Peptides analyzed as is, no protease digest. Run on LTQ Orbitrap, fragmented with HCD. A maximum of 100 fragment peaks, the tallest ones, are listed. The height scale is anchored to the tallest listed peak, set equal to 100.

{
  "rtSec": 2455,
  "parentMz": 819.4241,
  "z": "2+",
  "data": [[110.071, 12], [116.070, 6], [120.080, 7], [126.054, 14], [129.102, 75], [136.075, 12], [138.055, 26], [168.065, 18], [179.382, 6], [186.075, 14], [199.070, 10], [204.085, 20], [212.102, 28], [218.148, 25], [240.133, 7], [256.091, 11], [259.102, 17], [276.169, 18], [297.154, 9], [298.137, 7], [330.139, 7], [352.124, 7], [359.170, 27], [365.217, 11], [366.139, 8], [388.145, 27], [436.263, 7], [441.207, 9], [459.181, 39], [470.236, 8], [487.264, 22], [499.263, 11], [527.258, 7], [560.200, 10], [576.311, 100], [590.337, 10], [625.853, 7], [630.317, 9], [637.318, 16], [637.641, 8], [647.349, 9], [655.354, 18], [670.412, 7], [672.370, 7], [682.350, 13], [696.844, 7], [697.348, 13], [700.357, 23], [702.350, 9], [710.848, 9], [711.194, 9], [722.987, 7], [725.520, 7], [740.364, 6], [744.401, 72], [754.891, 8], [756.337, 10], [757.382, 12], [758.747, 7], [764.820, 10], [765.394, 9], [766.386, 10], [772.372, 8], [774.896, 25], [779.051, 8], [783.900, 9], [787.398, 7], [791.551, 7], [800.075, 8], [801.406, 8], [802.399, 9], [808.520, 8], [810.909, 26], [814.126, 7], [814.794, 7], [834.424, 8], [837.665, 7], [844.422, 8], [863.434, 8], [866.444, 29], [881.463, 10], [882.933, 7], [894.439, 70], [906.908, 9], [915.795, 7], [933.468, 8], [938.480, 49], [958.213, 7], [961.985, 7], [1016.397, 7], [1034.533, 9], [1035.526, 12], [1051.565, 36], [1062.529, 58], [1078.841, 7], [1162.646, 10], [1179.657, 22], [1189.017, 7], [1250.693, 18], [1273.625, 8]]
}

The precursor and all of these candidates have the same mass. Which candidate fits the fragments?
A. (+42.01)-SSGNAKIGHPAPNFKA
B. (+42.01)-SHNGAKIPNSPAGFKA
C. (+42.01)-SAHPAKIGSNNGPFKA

A, peptide (+42.01)-SSGNAKIGHPAPNFKA. Matching b and y ions: 22 for A, 8 for B and 8 for C.

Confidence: 99%
Assignments:
| m/z | ion |
|---|---|
| 110.071 | Imm-H |
| 120.080 | Imm-F |
| 199.070 | b2-18 |
| 212.102 | internal PN |
| 218.148 | y2 |
| 256.091 | b3-18 |
| 259.102 | internal SGN |
| 276.169 | internal FK |
| 330.139 | internal SGNA |
| 359.170 | internal PNF |
| 365.217 | y3 |
| 388.145 | b4 |
| 436.263 | internal KIGH |
| 459.181 | b5 |
| 487.264 | internal PNFK |
| 527.258 | internal PAPNF |
| 576.311 | y5 |
| 590.337 | y11(2+) |
| 625.853 | y12(2+) |
| 630.317 | y6-17 |
| 637.318 | b13(2+) |
| 647.349 | y6 |
| 655.354 | internal PAPNFK |
| 672.370 | a7 |
| 682.350 | b7-18 |
| 700.357 | b7 |
| 710.848 | b14(2+) |
| 744.401 | y7 |
| 757.382 | b8 |
| 766.386 | b15-17(2+) |
| 774.896 | b15(2+) |
| 810.909 | parent-17(2+) |
| 866.444 | a9 |
| 881.463 | y8 |
| 894.439 | b9 |
| 938.480 | y9 |
| 1034.533 | y10-17 |
| 1051.565 | y10 |
| 1062.529 | b11 |
| 1179.657 | y11 |
| 1250.693 | y12 |
| 1273.625 | b13 |